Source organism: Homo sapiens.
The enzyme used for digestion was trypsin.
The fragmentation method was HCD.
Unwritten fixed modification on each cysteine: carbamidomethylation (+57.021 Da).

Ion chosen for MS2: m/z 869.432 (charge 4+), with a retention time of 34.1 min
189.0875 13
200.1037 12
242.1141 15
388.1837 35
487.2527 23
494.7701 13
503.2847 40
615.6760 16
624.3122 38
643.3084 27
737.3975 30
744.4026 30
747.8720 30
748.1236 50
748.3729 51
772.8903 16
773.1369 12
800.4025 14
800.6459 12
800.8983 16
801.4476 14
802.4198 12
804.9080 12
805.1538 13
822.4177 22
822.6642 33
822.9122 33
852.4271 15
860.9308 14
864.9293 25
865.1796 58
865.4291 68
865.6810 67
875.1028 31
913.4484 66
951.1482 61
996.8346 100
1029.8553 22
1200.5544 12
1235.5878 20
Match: STAQVHLDSMESNTESRPESLVAPPAPAGRSPR, probability 90%
Theoretical neutral mass: 3473.6957 Da
Intensity explained: 77%
Organism: Homo sapiens
Measured neutral mass: 3473.699 Da
Residues the ladder does not order: S1-T2, A3-Q4, S9-M10, E11-E15, S16-R17, P18-A23, P24-R33
Peak annotations: y28³⁺ = 996.8346, prec-NH3⁴⁺ 13C = 865.4291, prec-NH3⁴⁺ 13C2 = 865.6810, y26³⁺ = 913.4484, y27³⁺ = 951.1482, prec-NH3⁴⁺ = 865.1796, y10²⁺ = 503.2847, b6 = 624.3122, b4 = 388.1837, y31⁴⁺ 13C = 822.6642, y31⁴⁺ 13C2 = 822.9122, y25³⁺ = 875.1028, b7 = 737.3975, y15-NH3²⁺ = 744.4026, prec-H2O⁴⁺ = 864.9293, b5 = 487.2527, y31⁴⁺ = 822.4177, y29³⁺ = 1029.8553, b23²⁺ = 1235.5878, y18³⁺ = 615.6760, b8 = 852.4271, b3-H2O = 242.1141, y16²⁺ = 801.4476, y10-NH3²⁺ = 494.7701, b2 = 189.0875, y23³⁺ = 802.4198, int(AQ) = 200.1037